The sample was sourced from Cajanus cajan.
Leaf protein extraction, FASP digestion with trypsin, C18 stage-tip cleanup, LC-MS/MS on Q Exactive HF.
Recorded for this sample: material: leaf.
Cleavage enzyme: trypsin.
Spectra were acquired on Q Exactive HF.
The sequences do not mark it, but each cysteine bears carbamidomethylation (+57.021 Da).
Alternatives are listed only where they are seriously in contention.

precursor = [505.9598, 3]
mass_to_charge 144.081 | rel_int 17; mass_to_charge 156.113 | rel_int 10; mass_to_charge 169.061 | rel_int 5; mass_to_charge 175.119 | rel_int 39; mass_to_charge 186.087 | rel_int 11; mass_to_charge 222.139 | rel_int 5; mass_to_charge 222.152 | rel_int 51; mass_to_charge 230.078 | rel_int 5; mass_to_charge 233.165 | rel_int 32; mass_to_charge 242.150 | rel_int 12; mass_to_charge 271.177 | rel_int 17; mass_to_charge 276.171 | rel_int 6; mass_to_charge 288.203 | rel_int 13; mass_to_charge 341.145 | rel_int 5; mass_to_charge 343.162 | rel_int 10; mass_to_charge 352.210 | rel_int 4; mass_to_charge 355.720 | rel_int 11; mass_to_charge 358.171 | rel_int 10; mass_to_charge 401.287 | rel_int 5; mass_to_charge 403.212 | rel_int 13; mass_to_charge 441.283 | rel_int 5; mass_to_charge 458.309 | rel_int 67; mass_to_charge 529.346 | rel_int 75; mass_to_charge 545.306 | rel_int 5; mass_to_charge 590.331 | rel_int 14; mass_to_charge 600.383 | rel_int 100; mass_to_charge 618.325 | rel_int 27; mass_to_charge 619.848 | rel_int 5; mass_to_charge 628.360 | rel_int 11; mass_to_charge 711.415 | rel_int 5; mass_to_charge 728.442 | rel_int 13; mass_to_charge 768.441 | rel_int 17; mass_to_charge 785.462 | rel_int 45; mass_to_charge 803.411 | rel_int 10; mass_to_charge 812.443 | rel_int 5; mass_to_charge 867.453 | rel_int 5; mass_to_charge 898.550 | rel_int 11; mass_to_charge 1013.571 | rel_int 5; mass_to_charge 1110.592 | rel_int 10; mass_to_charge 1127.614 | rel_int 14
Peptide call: IFKNDIGQAAGLLR
Match confidence: confident
Next best: none
Modified residues: none
Precursor mass error: +0.4 ppm
Matched intensity: 80%
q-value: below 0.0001
Taxon: Cajanus cajan
Order taken from the database: I1-F2
Identified fragments: 175.119 y1, 186.087 internal GQ, 230.078 internal ND, 233.165 a2, 242.150 internal AGL, 271.177 y2-17, 276.171 internal FK, 288.203 y2, 343.162 internal NDI, 358.171 internal KND, 401.287 y3, 441.283 y4-17, 458.309 y4, 529.346 y5, 590.331 a5, 600.383 y6, 618.325 b5, 619.848 y12-17^2, 628.360 y12^2, 711.415 y7-17, 728.442 y7, 768.441 y8-17, 785.462 y8, 898.550 y9, 1013.571 y10, 1110.592 y11-17, 1127.614 y11